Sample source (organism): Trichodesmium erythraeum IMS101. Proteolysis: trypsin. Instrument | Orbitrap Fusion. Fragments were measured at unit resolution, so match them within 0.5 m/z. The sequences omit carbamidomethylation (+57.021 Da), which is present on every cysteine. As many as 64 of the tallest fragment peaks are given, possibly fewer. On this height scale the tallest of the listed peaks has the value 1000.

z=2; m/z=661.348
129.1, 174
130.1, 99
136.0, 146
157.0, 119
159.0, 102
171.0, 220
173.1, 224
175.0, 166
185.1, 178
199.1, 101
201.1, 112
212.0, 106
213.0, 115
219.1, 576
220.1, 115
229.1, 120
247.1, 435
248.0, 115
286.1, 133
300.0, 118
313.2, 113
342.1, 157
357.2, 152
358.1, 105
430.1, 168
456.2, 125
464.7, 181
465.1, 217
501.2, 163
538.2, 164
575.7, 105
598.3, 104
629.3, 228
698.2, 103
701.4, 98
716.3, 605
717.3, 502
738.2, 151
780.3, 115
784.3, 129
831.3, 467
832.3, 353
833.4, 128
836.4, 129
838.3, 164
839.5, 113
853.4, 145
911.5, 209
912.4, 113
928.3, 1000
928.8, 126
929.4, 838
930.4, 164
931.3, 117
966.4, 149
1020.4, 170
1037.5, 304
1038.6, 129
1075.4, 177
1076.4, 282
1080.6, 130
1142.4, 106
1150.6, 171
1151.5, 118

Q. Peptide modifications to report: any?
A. No.

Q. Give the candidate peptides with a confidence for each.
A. VFFPDSGAAALAR
Match probability: 0.99

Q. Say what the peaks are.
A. [(175.0, "y1"), (430.1, "y4"), (501.2, "y5"), (629.3, "y7"), (716.3, "y8"), (831.3, "y9"), (928.3, "y10"), (464.7, "y10^2"), (1075.4, "y11"), (538.2, "y11^2"), (247.1, "b2"), (1076.4, "b11"), (157.0, "y1-H2O"), (342.1, "y3-NH3"), (219.1, "a2"), (229.1, "b2-H2O or y2-NH3")]

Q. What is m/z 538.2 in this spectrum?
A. The ion y11^2 accounts for m/z 538.2: the last 11 residues (FPDSGAAALAR), charge 2+.

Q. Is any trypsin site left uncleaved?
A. No missed sites.

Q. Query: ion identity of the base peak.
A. m/z 928.3 = y10; the last 10 residues (PDSGAAALAR), charge 1+.

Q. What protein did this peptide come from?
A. DUF1995 domain-containing protein (Tery_2247, Q112U8), residues 63 to 75.